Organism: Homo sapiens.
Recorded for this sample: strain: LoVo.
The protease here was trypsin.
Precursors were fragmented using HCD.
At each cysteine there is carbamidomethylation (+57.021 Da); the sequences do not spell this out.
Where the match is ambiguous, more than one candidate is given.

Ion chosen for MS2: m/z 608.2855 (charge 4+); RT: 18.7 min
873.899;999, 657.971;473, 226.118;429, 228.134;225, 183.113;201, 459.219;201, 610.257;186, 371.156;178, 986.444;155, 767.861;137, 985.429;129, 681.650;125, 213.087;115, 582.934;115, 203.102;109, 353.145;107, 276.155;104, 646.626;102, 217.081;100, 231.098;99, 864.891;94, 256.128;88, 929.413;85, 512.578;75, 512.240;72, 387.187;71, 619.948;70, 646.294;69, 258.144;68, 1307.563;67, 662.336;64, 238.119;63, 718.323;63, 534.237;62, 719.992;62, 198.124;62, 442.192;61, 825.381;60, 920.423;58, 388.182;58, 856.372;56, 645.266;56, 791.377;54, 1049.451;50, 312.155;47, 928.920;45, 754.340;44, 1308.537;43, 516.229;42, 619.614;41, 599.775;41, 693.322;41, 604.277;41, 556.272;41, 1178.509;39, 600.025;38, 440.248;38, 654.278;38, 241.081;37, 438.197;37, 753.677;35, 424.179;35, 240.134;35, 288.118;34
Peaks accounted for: int PQ-CO 198.124, y3 2+ 203.102, int PD 213.087, int TD 217.081, int PQ 226.118, b2-NH3 256.128, y2-H2O 258.144, y2 276.155, int TDA 288.118, int PDV 312.155, b3-NH3 371.156, y3-H2O 387.187, b3 388.182, int PQPD 438.197, int PDVK 440.248, b4-NH3 442.192, b4 459.219, y12 3+ 512.240, y12 3+ isotope 512.578, y4-H2O 516.229, y4 534.237, b5 556.272, y14 3+ 582.934, y10-H2O 2+ 645.266, y10 2+ 654.278, y16 3+ 657.971, y5 662.336, y17 3+ 681.650, y11 2+ 718.323, y18 3+ 719.992, y19 3+ 753.677, y12 2+ 767.861, y6 791.377, y13 2+ 825.381, y14-H2O 2+ 864.891, y14 2+ 873.899, y7 920.423, y15-H2O 2+ 928.920, y15-NH3 2+ 929.413, y16 2+ 986.444, y8 1049.451, y9 1178.509
Assignment: [+43.0058]-KTDAPQPDVKEEEEEKEEEK
Certainty: almost certain
Mods: carbamylation on the N-terminus; Chemical formula: C100H160N26O44; Monoisotopic mass: 2429.1082 Da; Precursor mass error: +1.9 ppm; Explained intensity: 73%; Backbone bonds with an ion: 18 of 19; Species: Homo sapiens; Neutral mass: 2429.113 Da; Residues the ladder does not order: E19-K20